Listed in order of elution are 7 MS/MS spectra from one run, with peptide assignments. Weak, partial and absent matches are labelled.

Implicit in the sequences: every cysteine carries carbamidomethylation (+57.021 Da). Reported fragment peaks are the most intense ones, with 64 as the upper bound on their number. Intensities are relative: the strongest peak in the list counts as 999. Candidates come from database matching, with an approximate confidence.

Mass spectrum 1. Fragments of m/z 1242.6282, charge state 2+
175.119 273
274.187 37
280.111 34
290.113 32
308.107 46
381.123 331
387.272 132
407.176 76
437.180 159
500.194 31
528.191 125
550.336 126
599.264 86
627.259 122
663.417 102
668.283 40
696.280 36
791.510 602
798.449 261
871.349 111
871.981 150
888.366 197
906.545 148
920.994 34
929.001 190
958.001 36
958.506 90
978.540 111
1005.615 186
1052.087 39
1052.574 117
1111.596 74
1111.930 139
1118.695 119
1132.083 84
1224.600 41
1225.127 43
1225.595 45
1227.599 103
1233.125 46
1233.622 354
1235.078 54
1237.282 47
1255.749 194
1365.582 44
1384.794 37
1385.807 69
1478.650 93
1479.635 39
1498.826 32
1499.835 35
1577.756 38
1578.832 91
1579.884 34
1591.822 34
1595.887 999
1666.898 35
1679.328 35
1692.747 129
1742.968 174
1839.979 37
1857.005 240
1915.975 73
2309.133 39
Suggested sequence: GYCFVNFPNEHIVDKLYLVR picked at isotope +1 (0.99)
Chemical formula: C116H171N29O30S | Explained intensity: 80% | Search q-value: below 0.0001 | From protein: RRM domain-containing protein (NEMVEDRAFT_v1g54798, A7SIE8) | Organism: Nematostella vectensis
Matched peaks: 175.119 (y1); 274.187 (y2); 280.111 (internal CF-28); 308.107 (internal CF); 381.123 (b3); 387.272 (y3); 407.176 (internal CFV); 500.194 (a4); 528.191 (b4); 550.336 (y4); 599.264 (a5); 627.259 (b5); 663.417 (y5); 791.510 (y6); 798.449 (y13(2+)); 871.349 (b7-17); 871.981 (y14(2+)); 888.366 (b7); 906.545 (y7); 929.001 (y15(2+)); 978.540 (y16(2+)); 1005.615 (y8); 1118.695 (y9); 1132.083 (y18(2+)); 1233.125 (prec-18(2+)); 1233.622 (prec-17(2+)); 1255.749 (y10); 1365.582 (b11); 1384.794 (y11); 1385.807 (y11+i); 1478.650 (b12); 1498.826 (y12); 1499.835 (y12+i); 1595.887 (y13); 1692.747 (b14); 1742.968 (y14); 1839.979 (y15-17); 1857.005 (y15); 2309.133 (b19)

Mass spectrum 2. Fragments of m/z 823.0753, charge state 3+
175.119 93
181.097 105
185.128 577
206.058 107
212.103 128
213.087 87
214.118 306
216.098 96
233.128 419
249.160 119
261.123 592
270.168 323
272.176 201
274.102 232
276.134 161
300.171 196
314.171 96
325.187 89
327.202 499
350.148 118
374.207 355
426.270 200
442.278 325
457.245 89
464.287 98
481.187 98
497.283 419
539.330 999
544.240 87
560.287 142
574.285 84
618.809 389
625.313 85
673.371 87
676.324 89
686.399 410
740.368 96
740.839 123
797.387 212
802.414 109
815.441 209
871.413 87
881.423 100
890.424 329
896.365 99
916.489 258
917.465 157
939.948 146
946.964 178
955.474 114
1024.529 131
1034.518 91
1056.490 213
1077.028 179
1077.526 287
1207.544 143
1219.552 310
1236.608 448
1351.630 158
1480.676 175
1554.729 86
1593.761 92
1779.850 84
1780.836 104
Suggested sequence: IAEPYIWLEDPDSDETKAFVK picked at isotope +1 (0.99)
Chemical formula: C114H168N24O37 | Explained intensity: 35% | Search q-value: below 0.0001
Matched peaks: 185.128 (b2); 314.171 (b3); 374.207 (internal PYI); 464.287 (y4); 544.240 (internal WLED); 560.287 (internal PYIW); 574.285 (b5); 618.809 (y11(2+)); 673.371 (internal PYIWL); 676.324 (y12(2+)); 740.839 (y13(2+)); 797.387 (y14(2+)); 802.414 (internal PYIWLE); 881.423 (y15-18(2+)); 890.424 (y15(2+)); 946.964 (y16(2+)); 1024.529 (y9); 1077.028 (y18(2+)); 1077.526 (y18(2+)+i); 1236.608 (y11); 1351.630 (y12); 1480.676 (y13); 1593.761 (y14); 1779.850 (y15)

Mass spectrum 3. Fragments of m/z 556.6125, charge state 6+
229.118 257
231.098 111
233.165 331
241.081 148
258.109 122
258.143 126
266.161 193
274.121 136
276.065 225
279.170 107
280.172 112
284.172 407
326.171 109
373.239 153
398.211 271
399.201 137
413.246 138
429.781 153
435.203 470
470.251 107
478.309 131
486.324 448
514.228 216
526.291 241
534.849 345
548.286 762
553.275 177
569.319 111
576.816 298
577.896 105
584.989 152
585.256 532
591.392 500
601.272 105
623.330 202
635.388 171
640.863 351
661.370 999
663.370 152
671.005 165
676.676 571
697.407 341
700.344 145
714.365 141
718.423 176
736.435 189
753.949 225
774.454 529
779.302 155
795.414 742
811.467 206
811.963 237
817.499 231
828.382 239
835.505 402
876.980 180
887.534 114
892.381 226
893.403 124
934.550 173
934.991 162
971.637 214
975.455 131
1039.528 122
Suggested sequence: IFTGHSAVVEDVSWHLLHESLFGSVADDHK picked at isotope +2 (0.90)
Chemical formula: C151H222N40O46 | Explained intensity: 24% | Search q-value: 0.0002 | From protein: Histone-binding protein RBBP4-like N-terminal domain-containing protein (NEMVEDRAFT_v1g165676, A7S2K4) | Organism: Nematostella vectensis
Matched peaks: 233.165 (a2); 258.143 (internal SAV); 266.161 (y2-18); 284.172 (y2); 398.211 (b8-18(2+)); 399.201 (y3); 514.228 (y4); 553.275 (prec-18(6+)); 585.256 (y5); 714.365 (b7); 795.414 (b8-18); 828.382 (y8); 975.455 (y9); 1039.528 (y18(2+))

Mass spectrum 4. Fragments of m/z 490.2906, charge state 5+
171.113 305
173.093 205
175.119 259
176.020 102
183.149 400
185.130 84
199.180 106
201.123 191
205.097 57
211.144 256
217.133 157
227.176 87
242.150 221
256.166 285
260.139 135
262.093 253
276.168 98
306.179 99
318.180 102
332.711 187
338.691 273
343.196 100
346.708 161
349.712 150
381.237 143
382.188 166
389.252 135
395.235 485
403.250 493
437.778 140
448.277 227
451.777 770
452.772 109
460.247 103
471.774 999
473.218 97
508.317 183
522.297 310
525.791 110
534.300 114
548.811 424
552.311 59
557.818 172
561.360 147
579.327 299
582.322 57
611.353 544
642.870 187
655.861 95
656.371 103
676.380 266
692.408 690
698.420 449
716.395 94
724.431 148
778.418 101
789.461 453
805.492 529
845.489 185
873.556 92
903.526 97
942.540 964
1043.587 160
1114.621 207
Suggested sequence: KHEAIILPLFGIATPFHISTIK picked at isotope +1 (0.99)
Chemical formula: C118H188N28O28 | Explained intensity: 66% | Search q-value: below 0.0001 | From protein: FACT complex subunit (NEMVEDRAFT_v1g247576, A7SV15) | Organism: Nematostella vectensis
Matched peaks: 171.113 (internal GI); 173.093 (internal AT); 183.149 (internal LP-28); 185.130 (internal AI); 199.180 (internal II-28); 201.123 (internal IS); 205.097 (internal FG); 211.144 (internal LP); 227.176 (internal II); 242.150 (internal GIA); 318.180 (internal LFG); 343.196 (internal GIAT); 346.708 (b6(2+)); 349.712 (y6(2+)); 382.188 (internal PFH); 403.250 (b7(2+)); 448.277 (y4); 451.777 (b8(2+)); 471.774 (y8(2+)); 508.317 (b9(2+)); 522.297 (y9(2+)); 548.811 (y10-18(2+)); 557.818 (y10(2+)); 561.360 (y5); 579.327 (b5); 642.870 (y12(2+)); 692.408 (b6); 698.420 (y6); 716.395 (y13(2+)); 805.492 (b7); 845.489 (y7); 942.540 (y8); 1043.587 (y9); 1114.621 (y10)

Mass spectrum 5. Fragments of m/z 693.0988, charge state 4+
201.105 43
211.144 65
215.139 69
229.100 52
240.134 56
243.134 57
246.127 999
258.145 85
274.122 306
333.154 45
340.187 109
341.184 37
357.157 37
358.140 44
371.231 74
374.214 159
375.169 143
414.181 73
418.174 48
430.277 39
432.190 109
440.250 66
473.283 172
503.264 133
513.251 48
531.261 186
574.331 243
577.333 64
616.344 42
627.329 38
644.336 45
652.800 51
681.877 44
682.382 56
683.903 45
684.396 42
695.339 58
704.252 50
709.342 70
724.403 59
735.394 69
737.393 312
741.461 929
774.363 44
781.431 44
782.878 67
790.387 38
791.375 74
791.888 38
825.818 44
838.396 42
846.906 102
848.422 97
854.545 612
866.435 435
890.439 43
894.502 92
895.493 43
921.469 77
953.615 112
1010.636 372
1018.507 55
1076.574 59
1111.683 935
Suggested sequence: FGQENVEVYHTLFQPLEYTVAQR picked at isotope +1 (0.90)
Chemical formula: C127H186N32O38 | Explained intensity: 23% | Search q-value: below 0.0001 | From protein: thioredoxin-disulfide reductase (NADPH) (NEMVEDRAFT_v1g188544, A7SDH7) | Organism: Nematostella vectensis
Matched peaks: 333.154 (b3); 340.187 (internal PLE); 374.214 (y3); 473.283 (y4); 574.331 (y5); 652.800 (b11(2+)); 709.342 (b12(2+)); 737.393 (y6); 774.363 (b13-17(2+)); 782.878 (b13(2+)); 838.396 (b14-17(2+)); 846.906 (b14(2+)); 848.422 (y7-18); 866.435 (y7); 1076.574 (y9)

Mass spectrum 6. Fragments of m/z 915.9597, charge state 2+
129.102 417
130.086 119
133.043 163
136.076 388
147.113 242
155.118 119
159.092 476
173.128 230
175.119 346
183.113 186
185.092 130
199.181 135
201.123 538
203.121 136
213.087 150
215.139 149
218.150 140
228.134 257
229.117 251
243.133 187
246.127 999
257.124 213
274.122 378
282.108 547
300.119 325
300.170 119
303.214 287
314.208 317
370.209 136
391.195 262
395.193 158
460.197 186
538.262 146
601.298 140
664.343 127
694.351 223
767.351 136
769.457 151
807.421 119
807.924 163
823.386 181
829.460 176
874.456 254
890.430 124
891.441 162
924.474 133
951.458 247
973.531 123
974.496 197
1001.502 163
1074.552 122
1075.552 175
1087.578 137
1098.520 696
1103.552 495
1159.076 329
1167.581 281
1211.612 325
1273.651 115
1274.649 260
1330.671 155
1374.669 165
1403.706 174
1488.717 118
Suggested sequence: EVLNYIFQEGVFSER picked at isotope +1 (0.99)
Chemical formula: C84H124N20O26 | Explained intensity: 30% | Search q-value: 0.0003
Matched peaks: 136.076 (Y immonium); 175.119 (y1); 201.123 (a2); 229.117 (b2); 314.208 (a3); 391.195 (y3); 538.262 (y4); 601.298 (b5-18); 694.351 (y6); 823.386 (y7); 951.458 (y8); 1098.520 (y9); 1211.612 (y10); 1274.649 (b11-18); 1374.669 (y11); 1488.717 (y12)

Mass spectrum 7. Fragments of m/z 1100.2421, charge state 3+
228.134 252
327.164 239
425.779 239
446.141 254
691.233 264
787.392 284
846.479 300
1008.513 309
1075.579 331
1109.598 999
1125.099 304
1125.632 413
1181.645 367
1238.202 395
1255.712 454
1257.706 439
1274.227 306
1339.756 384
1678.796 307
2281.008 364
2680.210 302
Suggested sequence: GSSLCDMAILVVDIMHGLEPQTIESINLLK picked at isotope +2 (0.60); other (0.40)
Matched peaks: 327.164 (b4-18); 846.479 (y15(2+)); 1075.579 (y19(2+)); 1125.099 (y20(2+)); 1181.645 (y21(2+)); 1238.202 (y22(2+)); 1255.712 (y11); 2680.210 (b25-17)

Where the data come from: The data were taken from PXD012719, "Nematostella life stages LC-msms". Organism(s): Nematostella vectensis. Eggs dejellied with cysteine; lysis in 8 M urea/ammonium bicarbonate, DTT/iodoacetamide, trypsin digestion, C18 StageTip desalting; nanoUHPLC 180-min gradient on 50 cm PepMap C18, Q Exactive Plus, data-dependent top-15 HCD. Enzyme: trypsin. Spectra were acquired by HCD fragmentation.